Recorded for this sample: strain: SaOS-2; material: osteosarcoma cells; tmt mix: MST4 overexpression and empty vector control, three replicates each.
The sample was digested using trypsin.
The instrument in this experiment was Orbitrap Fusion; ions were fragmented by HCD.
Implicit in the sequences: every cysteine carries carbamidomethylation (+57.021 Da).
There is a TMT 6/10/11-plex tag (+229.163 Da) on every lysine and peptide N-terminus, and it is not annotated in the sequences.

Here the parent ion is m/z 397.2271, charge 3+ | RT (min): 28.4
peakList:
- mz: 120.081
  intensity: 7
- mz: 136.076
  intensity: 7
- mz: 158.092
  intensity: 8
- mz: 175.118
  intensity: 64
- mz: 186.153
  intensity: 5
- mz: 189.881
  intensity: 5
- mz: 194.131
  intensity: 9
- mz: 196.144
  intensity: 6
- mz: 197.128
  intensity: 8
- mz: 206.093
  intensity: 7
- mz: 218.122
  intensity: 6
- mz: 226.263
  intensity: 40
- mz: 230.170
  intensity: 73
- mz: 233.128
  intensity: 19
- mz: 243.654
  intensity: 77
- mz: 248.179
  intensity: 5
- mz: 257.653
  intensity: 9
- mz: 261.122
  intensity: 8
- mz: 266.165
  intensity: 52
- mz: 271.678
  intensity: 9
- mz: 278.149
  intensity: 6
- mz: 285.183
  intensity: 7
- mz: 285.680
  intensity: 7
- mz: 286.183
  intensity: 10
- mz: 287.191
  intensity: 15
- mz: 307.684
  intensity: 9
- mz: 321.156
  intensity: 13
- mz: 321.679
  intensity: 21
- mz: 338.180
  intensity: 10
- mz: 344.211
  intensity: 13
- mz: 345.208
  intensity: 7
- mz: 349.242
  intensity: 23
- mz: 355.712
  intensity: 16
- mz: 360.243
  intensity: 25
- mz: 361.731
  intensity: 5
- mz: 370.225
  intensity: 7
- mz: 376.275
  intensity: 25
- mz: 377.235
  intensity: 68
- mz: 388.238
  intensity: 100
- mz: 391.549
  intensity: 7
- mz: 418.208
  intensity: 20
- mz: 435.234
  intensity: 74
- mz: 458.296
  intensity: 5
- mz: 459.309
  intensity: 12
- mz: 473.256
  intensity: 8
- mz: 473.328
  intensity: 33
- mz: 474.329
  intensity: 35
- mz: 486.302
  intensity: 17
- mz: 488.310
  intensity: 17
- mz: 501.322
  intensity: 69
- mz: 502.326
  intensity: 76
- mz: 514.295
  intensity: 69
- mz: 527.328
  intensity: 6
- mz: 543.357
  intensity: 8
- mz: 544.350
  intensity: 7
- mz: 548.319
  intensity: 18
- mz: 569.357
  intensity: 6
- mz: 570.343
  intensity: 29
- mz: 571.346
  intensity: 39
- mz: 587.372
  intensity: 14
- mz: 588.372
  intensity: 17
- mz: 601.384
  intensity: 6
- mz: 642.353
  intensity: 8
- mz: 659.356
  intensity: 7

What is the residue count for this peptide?
7 residues.

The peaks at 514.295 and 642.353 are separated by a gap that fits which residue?
A residue mass of 128.059, that of glutamine (Q), matches the observed gap of 128.058.

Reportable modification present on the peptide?
No.

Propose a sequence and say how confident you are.
FHQLPYR (secure)

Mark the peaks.
120.081 imm(F), 136.076 imm(Y), 158.092 y1-NH3, 175.118 y1, 218.122 y3 2+, 230.170 intact tag, 257.653 b2 2+, 321.156 y2-NH3, 321.679 b3 2+, 338.180 y2, 349.242 a1, 377.235 b1, 391.549 precursor-NH3 3+, 418.208 y3-NH3, 435.234 y3, 486.302 a2, 514.295 b2, 548.319 y4, 642.353 b3, 659.356 y5-NH3

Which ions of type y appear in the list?
y1, y2, y3 and y4.